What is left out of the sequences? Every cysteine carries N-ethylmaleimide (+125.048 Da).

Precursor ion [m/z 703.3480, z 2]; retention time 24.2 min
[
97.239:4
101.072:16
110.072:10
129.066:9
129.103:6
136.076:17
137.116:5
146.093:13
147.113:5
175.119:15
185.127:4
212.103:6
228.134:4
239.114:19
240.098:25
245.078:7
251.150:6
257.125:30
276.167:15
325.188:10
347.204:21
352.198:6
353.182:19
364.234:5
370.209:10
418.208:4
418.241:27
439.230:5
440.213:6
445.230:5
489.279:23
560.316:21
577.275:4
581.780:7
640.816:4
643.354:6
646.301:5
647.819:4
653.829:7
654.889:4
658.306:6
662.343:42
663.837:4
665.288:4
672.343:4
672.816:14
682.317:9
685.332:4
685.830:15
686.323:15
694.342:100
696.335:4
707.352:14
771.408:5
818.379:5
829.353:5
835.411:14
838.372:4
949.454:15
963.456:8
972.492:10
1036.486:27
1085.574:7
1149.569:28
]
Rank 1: QQLSNQM[+15.9949]AAAATR
Certainty: 99%
Modifications: oxidation on M7 | Calculated mass: 1404.6780 Da | Precursor mass error: +2.5 ppm | Intensity explained: 65% | Bonds covered: 11 of 12 | Protein match: Golgin-84 (Golgin84, Q8SZ63)
Ions assigned: 694.342 parent-H2O++ | 257.125 b2+ | 1149.569 y11+ | 418.241 y4+ | 1036.486 y10+ | 240.098 b2-NH3+ | 489.279 y5+ | 347.204 y3+ | 560.316 y6+ | 239.114 b2-H2O+ | 353.182 b3-NH3+ | 101.072 a1+ | 949.454 y9+ | 276.167 y2+ | 175.119 y1+ | 835.411 y8+ | 707.352 y7+ | 370.209 b3+ | 972.492 y10-CH4SO+ | 682.317 b6-NH3+ | 1085.574 y11-CH4SO+ | 643.354 y7-CH4SO+ | 440.213 b4-NH3+ | 352.198 b3-H2O+ | 829.353 b7-NH3+ | 439.230 b4-H2O+ | 771.408 y8-CH4SO+ | 818.379 y8-NH3+ | 418.208 y8++

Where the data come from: Species: Drosophila melanogaster. Conditions of this sample: strain: S2R+; material: cells; silac mix: Hakai knockdown (heavy) vs lacZ control knockdown (light), forward. Protease for the digest: trypsin. These are HCD spectra acquired on Q Exactive Plus.